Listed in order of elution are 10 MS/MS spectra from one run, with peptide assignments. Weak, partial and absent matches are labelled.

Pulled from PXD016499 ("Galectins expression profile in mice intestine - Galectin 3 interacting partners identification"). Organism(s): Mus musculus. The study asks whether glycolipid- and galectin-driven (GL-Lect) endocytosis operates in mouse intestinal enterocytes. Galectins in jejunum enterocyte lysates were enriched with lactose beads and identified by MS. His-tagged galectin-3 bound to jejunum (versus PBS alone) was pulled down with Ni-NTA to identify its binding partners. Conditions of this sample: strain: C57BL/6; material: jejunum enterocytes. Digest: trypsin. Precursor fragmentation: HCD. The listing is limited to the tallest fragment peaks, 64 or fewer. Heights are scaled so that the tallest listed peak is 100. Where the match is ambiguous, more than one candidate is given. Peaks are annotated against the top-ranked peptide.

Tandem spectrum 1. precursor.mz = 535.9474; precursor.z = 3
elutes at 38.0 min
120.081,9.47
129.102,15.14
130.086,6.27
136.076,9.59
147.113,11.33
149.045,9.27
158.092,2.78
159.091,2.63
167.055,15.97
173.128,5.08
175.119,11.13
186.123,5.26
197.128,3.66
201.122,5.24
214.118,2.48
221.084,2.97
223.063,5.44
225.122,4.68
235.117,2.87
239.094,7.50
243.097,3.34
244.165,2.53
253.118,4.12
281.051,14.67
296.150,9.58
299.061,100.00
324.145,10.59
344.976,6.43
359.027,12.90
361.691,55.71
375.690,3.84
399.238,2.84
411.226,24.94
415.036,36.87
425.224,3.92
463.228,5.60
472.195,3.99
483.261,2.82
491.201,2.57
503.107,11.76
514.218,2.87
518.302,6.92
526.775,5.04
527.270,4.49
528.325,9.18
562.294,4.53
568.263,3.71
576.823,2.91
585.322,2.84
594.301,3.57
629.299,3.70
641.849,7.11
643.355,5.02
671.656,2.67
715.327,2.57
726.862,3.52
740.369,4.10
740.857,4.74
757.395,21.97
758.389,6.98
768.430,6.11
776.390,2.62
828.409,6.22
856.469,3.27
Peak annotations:
- y1, 147.113
- y2, 244.165
- y5, 528.325
- y6, 643.355
- y7, 757.395
- y8, 856.469
- y12++, 641.849
- b2, 324.145
- b6++, 375.690
- b7++, 425.224
- y1-H2O, 129.102
- y1-NH3, 130.086
- y7-NH3, 740.369
- a2, 296.150
- immonium W, 159.091
Proposed peptide: HWPVMVVNDAGRPK
Reliability: leaning, 75%
Alternatives: something else [doubtful, 25%]
Measured neutral mass: 1604.820 Da

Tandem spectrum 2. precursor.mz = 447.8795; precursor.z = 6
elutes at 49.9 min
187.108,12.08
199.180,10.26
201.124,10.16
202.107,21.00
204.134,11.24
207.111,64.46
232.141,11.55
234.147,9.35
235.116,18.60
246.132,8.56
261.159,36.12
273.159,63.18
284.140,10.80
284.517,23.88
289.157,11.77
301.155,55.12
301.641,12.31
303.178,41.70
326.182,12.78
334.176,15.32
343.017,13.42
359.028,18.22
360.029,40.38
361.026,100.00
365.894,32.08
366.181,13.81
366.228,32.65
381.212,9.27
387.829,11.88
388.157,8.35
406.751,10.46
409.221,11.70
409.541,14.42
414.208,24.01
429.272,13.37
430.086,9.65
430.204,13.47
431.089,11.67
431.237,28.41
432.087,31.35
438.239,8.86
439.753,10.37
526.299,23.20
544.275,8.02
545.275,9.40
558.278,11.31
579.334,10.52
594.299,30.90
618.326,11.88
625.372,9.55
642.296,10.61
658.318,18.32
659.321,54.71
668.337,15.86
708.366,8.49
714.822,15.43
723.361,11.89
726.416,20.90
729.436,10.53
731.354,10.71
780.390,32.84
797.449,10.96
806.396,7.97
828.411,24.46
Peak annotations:
- y2, 232.141
- y3, 303.178
- y4, 431.237
- y5, 594.299
- y6, 731.354
- y6++, 366.181
- y7, 828.411
- y12++, 714.822
- b2, 289.157
- y4-NH3, 414.208
- a2, 261.159
Proposed peptide: [Delta:H(2)C(2)]-VYM[Oxidation]GHGGKPWVSDFNHPHYQAGR
Reliability: doubtful, 25%
Alternatives: [Delta:H(2)C(2)]-VYMGHGGKPW[Oxidation]VSDFNHPHYQAGR [doubtful, 10%]; something else [leaning, 65%]
Positional isomers that this scan does not fully resolve.
Measured neutral mass: 2681.233 Da

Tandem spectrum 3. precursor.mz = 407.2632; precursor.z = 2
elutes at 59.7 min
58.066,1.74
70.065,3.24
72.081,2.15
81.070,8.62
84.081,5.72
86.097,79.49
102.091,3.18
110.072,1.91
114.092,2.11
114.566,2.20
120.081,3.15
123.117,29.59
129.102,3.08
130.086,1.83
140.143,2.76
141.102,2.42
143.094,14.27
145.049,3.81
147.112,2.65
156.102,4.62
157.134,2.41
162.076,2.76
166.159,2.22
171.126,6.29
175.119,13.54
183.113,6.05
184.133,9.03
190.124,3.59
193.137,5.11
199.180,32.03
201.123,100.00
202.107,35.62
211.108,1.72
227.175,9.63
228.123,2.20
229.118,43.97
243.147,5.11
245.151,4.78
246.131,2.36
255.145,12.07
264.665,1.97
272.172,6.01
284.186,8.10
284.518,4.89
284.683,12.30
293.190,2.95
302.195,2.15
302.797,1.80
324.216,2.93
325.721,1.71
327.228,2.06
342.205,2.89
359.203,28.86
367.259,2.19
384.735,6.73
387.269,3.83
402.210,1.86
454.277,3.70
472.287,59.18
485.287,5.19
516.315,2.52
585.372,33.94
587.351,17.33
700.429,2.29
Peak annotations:
- y1, 175.119
- y3, 387.269
- y4, 516.315
- y5, 587.351
- y6, 700.429
- b2, 227.175
- y6-NH3++, 342.205
- a2, 199.180
- immonium V, 72.081
- immonium L/I, 86.097
Proposed peptide: LLAELVR
Reliability: tentative, 45%
Alternatives: something else [tentative, 55%]
Measured neutral mass: 812.512 Da

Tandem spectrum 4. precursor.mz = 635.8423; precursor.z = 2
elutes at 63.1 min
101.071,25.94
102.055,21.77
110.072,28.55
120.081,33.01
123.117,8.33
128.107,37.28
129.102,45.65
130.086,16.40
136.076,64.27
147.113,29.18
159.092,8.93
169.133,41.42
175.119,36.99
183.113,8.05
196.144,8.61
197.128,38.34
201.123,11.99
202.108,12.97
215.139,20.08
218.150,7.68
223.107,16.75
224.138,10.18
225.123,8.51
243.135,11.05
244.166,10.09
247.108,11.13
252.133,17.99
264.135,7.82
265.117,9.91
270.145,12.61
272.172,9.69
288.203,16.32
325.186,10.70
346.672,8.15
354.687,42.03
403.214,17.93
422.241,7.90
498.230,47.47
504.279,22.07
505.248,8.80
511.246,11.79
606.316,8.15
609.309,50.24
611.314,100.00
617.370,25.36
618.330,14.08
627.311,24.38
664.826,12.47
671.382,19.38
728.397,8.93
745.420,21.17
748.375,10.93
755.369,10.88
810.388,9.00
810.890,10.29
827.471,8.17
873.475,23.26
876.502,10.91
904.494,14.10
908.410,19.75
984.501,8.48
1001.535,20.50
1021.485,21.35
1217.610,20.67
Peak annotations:
- y1, 175.119
- y2, 288.203
- y4, 504.279
- y5, 617.370
- y6, 745.420
- y7, 873.475
- y8, 1001.535
- b2, 270.145
- y6-NH3, 728.397
- y8-NH3, 984.501
- b2-H2O, 252.133
- a1, 128.107
- immonium Q, 101.071
- immonium E, 102.055
Proposed peptide: [Acetyl]-LNQQQLSELR
Reliability: fairly confident, 85%
Alternatives: something else [doubtful, 15%]
PTMs: acetylation on the N-terminus | Elemental formula: C53H91N17O19 | Measured neutral mass: 1269.670 Da

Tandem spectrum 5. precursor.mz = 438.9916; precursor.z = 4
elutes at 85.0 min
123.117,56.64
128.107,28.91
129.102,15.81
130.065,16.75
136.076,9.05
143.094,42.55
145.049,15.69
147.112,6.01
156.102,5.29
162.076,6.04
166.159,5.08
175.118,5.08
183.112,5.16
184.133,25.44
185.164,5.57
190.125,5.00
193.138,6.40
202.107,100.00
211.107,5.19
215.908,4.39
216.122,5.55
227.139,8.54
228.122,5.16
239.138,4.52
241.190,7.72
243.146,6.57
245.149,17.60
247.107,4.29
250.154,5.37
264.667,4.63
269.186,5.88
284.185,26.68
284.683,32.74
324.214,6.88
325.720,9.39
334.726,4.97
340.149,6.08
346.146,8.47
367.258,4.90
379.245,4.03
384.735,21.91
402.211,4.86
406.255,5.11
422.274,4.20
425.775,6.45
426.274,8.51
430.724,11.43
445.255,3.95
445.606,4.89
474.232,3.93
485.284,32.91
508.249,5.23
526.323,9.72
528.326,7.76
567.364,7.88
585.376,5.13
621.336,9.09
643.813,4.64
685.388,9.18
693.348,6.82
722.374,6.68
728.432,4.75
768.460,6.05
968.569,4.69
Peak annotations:
- y1, 147.112
- y3, 422.274
- y10++, 643.813
- y11++, 693.348
- b1, 156.102
- b2, 269.186
- y1-H2O, 129.102
- a1, 128.107
- a2, 241.190
Proposed peptide: [Acetyl]-LLVVDKETDEFFKK
Reliability: tentative, 40%
Alternatives: something else [tentative, 60%]
Measured neutral mass: 1751.937 Da

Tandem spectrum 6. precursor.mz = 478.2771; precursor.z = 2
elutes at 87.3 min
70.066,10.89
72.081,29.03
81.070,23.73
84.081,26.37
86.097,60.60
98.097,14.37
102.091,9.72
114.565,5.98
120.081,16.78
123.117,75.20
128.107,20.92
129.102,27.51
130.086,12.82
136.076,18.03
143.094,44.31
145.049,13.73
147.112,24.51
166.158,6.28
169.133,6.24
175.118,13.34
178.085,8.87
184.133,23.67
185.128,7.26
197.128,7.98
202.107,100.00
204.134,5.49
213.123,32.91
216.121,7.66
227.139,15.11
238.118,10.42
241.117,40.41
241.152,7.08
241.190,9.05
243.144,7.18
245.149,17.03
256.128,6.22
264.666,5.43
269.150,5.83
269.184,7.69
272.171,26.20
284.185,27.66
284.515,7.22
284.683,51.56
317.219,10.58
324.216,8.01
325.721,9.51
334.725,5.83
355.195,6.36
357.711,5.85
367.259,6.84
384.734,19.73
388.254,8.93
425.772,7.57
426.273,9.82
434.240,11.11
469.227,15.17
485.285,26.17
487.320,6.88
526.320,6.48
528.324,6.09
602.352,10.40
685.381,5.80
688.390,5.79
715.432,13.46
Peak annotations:
- y1, 147.112
- y3, 317.219
- y4, 388.254
- y5, 487.320
- y6, 602.352
- y7, 715.432
- b2, 241.117
- b4, 469.227
- y1-H2O, 129.102
- y1-NH3, 130.086
- a1, 98.097
- a2, 213.123
- immonium V, 72.081
- immonium K-NH3, 84.081
- immonium L/I, 86.097
Proposed peptide: [Delta:H(2)C(2)]-VDLDVAGLK
Reliability: fairly confident, 85%
Alternatives: something else [doubtful, 15%]
PTMs: an acetaldehyde adduct on the N-terminus | Measured neutral mass: 954.540 Da

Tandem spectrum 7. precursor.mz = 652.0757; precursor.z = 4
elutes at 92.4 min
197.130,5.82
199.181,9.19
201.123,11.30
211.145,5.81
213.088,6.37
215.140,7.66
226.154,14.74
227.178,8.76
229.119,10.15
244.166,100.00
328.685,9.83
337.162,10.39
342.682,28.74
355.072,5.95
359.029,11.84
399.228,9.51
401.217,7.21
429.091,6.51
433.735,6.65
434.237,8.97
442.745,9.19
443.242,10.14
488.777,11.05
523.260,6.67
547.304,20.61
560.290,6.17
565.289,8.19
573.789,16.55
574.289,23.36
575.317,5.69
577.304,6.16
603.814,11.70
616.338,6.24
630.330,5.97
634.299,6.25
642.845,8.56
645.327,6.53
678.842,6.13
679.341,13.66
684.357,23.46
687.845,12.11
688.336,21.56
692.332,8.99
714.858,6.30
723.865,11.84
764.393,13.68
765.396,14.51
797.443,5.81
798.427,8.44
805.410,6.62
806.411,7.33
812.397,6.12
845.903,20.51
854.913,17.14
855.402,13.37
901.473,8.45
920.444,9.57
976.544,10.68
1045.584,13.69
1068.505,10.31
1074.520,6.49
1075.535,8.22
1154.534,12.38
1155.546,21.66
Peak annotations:
- y3, 401.217
- y5, 616.338
- y8, 901.473
- y10++, 560.290
- y11++, 603.814
Proposed peptide: [Carbamidomethyl]-VASILHDDC[Carbamidomethyl]AFLSAFGDLSKPER
Reliability: doubtful, 20%
Alternatives: VASILH[Carbamidomethyl]DDC[Carbamidomethyl]AFLSAFGDLSKPER [doubtful, 5%]; VASILHDD[Carbamidomethyl]C[Carbamidomethyl]AFLSAFGDLSKPER [doubtful, 5%]; VASILHD[Carbamidomethyl]DC[Carbamidomethyl]AFLSAFGDLSKPER [doubtful, 5%]; something else [leaning, 65%]
Positional isomers that this scan does not fully resolve.
Measured neutral mass: 2604.274 Da

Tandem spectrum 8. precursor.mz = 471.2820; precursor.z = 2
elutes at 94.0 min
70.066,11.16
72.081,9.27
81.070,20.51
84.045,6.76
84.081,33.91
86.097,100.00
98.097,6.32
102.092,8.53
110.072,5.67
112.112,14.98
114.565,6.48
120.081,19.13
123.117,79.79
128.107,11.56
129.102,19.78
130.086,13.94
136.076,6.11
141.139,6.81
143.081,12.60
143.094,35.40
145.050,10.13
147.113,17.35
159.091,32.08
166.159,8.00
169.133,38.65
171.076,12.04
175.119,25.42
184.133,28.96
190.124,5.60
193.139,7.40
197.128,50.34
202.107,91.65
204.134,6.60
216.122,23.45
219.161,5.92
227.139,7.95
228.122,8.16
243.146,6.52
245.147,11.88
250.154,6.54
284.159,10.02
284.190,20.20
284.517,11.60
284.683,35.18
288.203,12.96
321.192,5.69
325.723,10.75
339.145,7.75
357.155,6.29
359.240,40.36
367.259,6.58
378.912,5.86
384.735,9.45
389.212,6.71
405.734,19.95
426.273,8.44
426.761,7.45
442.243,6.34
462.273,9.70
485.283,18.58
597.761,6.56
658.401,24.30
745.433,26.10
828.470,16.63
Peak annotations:
- y1, 175.119
- y2, 288.203
- y3, 359.240
- y5, 658.401
- y6, 745.433
- b2, 197.128
- b3, 284.159
- y5-NH3++, 321.192
- a1, 112.112
- a2, 169.133
- precursor-H2O++, 462.273
- immonium L/I, 86.097
- immonium W, 159.091
Proposed peptide: [Delta:H(2)C(2)]-LGSWLAIR
Reliability: doubtful, 30%
Alternatives: something else [leaning, 70%]
Measured neutral mass: 940.549 Da

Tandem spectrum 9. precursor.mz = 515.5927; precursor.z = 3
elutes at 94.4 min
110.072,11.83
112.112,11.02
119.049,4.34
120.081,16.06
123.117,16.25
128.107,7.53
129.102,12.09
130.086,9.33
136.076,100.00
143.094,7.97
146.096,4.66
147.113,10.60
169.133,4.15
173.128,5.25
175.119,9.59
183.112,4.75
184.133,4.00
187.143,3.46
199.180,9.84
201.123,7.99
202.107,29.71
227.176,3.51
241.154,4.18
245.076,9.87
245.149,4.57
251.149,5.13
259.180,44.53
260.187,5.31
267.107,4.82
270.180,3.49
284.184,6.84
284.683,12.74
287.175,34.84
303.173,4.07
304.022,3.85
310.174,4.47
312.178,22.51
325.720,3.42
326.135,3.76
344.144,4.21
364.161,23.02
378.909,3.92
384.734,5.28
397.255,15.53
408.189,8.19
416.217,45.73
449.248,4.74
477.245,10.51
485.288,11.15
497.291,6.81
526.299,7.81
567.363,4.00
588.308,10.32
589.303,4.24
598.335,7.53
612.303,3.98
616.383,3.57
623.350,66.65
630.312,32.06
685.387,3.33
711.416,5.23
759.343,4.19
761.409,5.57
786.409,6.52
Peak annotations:
- y1, 147.113
- y3, 397.255
- y4, 526.299
- y5, 623.350
- y5++, 312.178
- y6, 786.409
- b2, 287.175
- b3, 416.217
- b5, 630.312
- y1-H2O, 129.102
- y1-NH3, 130.086
- y5-H2O++, 303.173
- b5-H2O, 612.303
- a1, 146.096
- a2, 259.180
- internal DE, 245.076
- internal HI, 251.149
- internal EH, 267.107
- internal EVD-H2O, 326.135
- internal EVD, 344.144
- internal PEH, 364.161
- internal PEHI, 477.245
- immonium H, 110.072
- immonium F, 120.081
- immonium Y, 136.076
Proposed peptide: [Delta:H(2)C(2)]-FLEVDEYPEHIK
Reliability: fairly confident, 90%
Alternatives: nothing close
PTMs: an acetaldehyde adduct on the N-terminus | Measured neutral mass: 1543.756 Da

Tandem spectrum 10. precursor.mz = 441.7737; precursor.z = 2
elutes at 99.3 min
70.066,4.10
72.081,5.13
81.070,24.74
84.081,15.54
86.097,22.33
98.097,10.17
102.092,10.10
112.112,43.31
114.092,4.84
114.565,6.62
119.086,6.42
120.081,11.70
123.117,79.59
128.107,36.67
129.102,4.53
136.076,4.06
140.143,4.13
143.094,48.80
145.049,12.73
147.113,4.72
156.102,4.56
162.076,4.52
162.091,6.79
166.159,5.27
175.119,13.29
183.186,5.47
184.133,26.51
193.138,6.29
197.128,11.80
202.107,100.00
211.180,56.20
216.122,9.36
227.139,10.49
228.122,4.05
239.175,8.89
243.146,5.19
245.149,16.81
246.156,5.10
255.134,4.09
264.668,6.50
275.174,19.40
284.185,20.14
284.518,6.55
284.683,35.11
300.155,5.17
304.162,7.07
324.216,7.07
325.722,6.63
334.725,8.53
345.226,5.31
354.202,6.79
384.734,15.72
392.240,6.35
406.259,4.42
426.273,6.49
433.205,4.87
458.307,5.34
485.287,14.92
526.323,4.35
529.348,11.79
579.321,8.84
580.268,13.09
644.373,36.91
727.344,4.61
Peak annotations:
- y1, 175.119
- y2, 246.156
- y3, 345.226
- y4, 458.307
- y5, 529.348
- y6, 644.373
- b2, 239.175
- b3, 354.202
- a1, 98.097
- a2, 211.180
- immonium V, 72.081
- immonium L/I, 86.097
Proposed peptide: [Delta:H(2)C(2)]-VLDALVAR
Reliability: tentative, 60%
Alternatives: something else [tentative, 40%]
Measured neutral mass: 881.533 Da